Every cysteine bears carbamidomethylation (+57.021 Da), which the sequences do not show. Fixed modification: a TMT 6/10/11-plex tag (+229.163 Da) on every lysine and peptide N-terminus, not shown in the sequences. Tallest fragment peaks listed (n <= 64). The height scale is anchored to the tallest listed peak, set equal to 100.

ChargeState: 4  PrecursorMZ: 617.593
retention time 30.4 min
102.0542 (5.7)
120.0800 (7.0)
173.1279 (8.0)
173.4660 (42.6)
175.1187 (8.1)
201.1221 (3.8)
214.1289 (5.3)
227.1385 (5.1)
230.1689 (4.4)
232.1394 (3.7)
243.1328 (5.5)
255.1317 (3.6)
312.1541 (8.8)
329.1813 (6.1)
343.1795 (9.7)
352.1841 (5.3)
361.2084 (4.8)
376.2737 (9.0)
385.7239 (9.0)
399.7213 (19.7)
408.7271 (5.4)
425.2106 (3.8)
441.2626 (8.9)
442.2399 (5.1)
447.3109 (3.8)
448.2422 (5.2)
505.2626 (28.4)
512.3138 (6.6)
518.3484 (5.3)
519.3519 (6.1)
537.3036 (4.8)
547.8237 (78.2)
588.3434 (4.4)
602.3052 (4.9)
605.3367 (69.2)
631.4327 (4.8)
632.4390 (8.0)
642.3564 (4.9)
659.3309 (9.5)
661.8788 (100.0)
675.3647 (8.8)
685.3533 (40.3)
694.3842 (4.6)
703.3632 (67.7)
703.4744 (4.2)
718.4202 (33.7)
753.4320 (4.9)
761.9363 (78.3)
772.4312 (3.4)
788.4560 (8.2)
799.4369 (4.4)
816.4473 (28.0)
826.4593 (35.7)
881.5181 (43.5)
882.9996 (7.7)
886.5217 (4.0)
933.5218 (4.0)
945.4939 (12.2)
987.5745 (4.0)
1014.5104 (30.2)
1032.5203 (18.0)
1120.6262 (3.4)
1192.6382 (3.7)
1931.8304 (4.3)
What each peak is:
ion	m/z
Imm-E	102.0542
internal SI-CO	173.1279
y1	175.1187
internal SI	201.1221
internal GR	214.1289
cleaved tag	230.1689
internal LE	243.1328
b1	361.2084
y8 2+	441.2626
internal LDGR	442.2399
b2	448.2422
b3	505.2626
y10 2+	547.8237
y5	588.3434
y11 2+	605.3367
y12 2+	661.8788
a5	675.3647
b5-H2O	685.3533
b5	703.3632
y13 2+	718.4202
y14 2+	761.9363
a6	788.4560
b6	816.4473
y15 2+	826.4593
y8	881.5181
y16 2+	882.9996
y17 2+	933.5218
b7	945.4939
b8-H2O	1014.5104
b8	1032.5203
y11-NH3	1192.6382
Possible identities:
1) MSGPTLESILDGRPPVTVNVR	0.99
Theoretical neutral mass: 2466.3467 Da
Explained intensity: 77%
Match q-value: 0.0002
Measured neutral mass: 2466.343 Da
Residues the ladder does not order: G12-R13, P14-V16, T17-V20

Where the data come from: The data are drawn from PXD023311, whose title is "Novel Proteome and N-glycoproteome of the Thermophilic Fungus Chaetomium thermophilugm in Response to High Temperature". This one is from Thermochaetoides thermophila. Experimental condition: strain: CGMCC 3.17990; material: mycelium; medium: CCM medium; time: 3 days growth; temperature: 30, 50 and 55 °C mixed in one TMT set; fraction: 3. The proteins had been digested by trypsin. Note that the data were acquired on Q Exactive Plus with HCD fragmentation.